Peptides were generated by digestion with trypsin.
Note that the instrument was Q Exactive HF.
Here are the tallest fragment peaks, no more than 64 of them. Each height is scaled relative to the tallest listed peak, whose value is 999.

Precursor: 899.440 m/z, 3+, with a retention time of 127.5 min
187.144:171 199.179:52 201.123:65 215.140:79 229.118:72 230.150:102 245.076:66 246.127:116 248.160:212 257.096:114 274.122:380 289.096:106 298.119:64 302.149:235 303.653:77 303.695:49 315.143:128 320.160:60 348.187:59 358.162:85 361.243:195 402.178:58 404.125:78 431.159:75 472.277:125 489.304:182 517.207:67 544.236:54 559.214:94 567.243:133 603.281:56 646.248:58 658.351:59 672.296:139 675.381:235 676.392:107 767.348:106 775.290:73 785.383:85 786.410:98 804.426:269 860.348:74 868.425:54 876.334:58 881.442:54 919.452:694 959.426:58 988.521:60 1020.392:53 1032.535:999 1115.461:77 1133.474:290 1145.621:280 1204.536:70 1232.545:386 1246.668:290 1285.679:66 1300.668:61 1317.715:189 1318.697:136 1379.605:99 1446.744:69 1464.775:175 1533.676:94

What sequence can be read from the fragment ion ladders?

A precursor at m/z 899.440 with charge 3+ means a neutral mass of 2695.298 Da.

Here is the y series, read from the C-terminus and starting from water plus a proton (19.018):
y2 248.160: +229.142 = a mass that would fit K + T
y3 361.243: +113.083 = L/I
y4 489.304: +128.061 = Q
y5 675.381: +186.077 = W
y6 804.426: +129.045 = E
y7 919.452: +115.026 = D
y8 1032.535: +113.083 = L/I
y9 1145.621: +113.086 = L/I
y10 1246.668: +101.047 = T
y11 1317.715: +71.047 = A
y12 1464.775: +147.060 = F
What is left from the last y ion to MH+: 1231.53 = unidentified residues

b ions, from the N-terminus, starting at a proton (1.007):
b2 274.122: +273.115 = a mass that would fit C(+57.02) + L/I, or S + W
b3 402.178: +128.056 = Q
b4 517.207: +115.029 = D
b5 646.248: +129.041 = E
b6 775.290: +129.042 = E
b7 876.334: +101.044 = T
b9 1133.474: +257.140 = a mass that would fit E + K, or R + T
b10 1232.545: +99.071 = V
b11 1379.605: +147.060 = F

That gives <273.115>QDEET<257.140>VFATLLDEWQL<229.142>; these steps do not settle the rest. I and L are not distinguished.

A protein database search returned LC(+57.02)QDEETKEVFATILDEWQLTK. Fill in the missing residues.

273.115: LC(+57.02), 273.115 by calculation
257.140: KE, 257.138 by calculation
229.142: TK, 229.143 by calculation
The peptide's calculated mass is 2695.305 Da.

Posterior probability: 99%
Labelled peaks: internal-TI-CO 187.14; internal-EV-CO 201.12; internal-TI 215.14; internal-EV 229.12; y2-H2O 230.15; internal-DE 245.08; a2 246.13; y2 248.16; b2 274.12; internal-C(+57.02)Q 289.10; internal-FAT-H2O 302.15; internal-WQ 315.14; internal-FAT 320.16; internal-LDE 358.16; y3 361.24; b3 402.18; internal-C(+57.02)QD 404.13; internal-DEW 431.16; y4-NH3 472.28; y4 489.30; b4 517.21; internal-LDEW 544.24; internal-DEWQ 559.21; b9^2 567.24; b5 646.25; y5-NH3 658.35; y5 675.38; b13-H2O^2 767.35; b6 775.29; y6-H2O 786.41; y6 804.43; b7 876.33; y7 919.45; y8 1032.54; b9-H2O 1115.46; b9 1133.47; y9 1145.62; b10 1232.55; y10 1246.67; y11-NH3 1300.67; y11 1317.72; b11 1379.61; y12-H2O 1446.74; y12 1464.78; b13-H2O 1533.68